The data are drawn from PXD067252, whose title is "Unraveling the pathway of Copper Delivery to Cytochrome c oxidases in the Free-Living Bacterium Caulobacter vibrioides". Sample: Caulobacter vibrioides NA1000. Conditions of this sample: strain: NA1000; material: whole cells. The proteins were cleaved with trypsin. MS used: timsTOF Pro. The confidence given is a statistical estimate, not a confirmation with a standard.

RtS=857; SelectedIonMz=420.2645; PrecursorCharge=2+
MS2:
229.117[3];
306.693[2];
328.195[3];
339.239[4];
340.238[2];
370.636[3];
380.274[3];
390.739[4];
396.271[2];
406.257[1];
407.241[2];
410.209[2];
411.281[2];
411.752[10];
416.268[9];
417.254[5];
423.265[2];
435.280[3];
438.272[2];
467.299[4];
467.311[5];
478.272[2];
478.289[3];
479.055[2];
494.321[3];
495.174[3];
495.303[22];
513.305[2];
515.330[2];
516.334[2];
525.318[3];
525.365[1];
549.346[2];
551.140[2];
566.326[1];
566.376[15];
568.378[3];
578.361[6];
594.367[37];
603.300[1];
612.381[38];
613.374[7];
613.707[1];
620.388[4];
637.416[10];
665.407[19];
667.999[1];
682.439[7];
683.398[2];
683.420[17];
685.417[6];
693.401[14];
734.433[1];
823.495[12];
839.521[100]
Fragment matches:
306.693  y6++
328.195  y3-NH3
406.257  b4-H2O
407.241  b4-NH3
411.752  precursor-NH3++
416.268  y4
438.272  internal PVAVA
467.311  a5
478.272  b5-NH3
495.303  b5
515.330  y5
566.376  a6
594.367  b6
612.381  y6
637.416  a7
665.407  b7
683.420  y7
839.521  precursor
Assignment: RAPVAVAR
Estimated confidence: very strong, 99%
Molecular formula: C36H66N14O9
Monoisotopic mass: 838.5137 Da
Explained intensity: 70%
Neutral mass: 838.514 Da
Stretches of unproven order: none